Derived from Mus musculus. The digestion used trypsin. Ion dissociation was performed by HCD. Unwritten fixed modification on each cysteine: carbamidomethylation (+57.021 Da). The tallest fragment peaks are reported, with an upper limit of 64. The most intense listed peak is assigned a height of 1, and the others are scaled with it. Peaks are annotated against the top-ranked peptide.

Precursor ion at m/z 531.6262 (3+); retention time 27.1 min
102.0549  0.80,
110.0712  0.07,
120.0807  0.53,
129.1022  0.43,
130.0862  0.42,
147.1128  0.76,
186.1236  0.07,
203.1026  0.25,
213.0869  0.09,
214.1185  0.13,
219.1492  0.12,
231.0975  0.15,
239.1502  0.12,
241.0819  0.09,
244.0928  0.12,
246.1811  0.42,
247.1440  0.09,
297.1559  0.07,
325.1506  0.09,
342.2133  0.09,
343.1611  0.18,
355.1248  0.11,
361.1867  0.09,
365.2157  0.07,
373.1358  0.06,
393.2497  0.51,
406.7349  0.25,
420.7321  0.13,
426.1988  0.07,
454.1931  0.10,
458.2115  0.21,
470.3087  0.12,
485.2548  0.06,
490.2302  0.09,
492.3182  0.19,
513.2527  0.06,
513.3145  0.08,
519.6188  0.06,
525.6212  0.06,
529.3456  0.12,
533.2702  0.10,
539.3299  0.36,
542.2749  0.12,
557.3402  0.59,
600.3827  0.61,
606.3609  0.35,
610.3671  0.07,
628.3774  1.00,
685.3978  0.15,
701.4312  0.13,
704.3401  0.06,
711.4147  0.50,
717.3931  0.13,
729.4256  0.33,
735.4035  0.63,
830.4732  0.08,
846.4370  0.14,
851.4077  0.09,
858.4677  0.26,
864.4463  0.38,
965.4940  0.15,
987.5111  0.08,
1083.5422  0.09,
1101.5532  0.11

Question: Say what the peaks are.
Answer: y1 147.1128; y2 246.1811; y3 393.2497; y4 492.3182; y5 606.3609; y6 735.4035; y7 864.4463; y8 965.4940; b4 470.3087; b5 557.3402; b6 628.3774; b7 729.4256; b7++ 365.2157; b8 858.4677; b9 987.5111; b10 1101.5532; y1-H2O 129.1022; y1-NH3 130.0862; y6-H2O 717.3931; y7-H2O 846.4370; b2-NH3 239.1502; b2-NH3++ 120.0807; b5-H2O 539.3299; b6-H2O 610.3671; b7-H2O 711.4147; b8-H2O++ 420.7321; b9-H2O++ 485.2548; b10-H2O 1083.5422; b10-H2O++ 542.2749; a5 529.3456; a6 600.3827; a7 701.4312; a8 830.4732; p-H2O+++ 525.6212; internal-NV-CO 186.1236; internal-TE-CO 203.1026; internal-TE-H2O 213.0869; internal-NV 214.1185; internal-VF-CO 219.1492; internal-TE 231.0975; internal-EN 244.0928; internal-VF 247.1440; internal-ENV-H2O 325.1506; internal-ENV 343.1611; internal-EEN-H2O 355.1248; internal-NVF 361.1867; internal-EEN 373.1358; internal-ENVF 490.2302; immonium E 102.0549

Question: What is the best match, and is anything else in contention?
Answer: VRITSATEENVFVK 99%

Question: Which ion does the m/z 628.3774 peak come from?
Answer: m/z 628.3774 represents b6, namely the first 6 residues (VRITSA), charge 1+.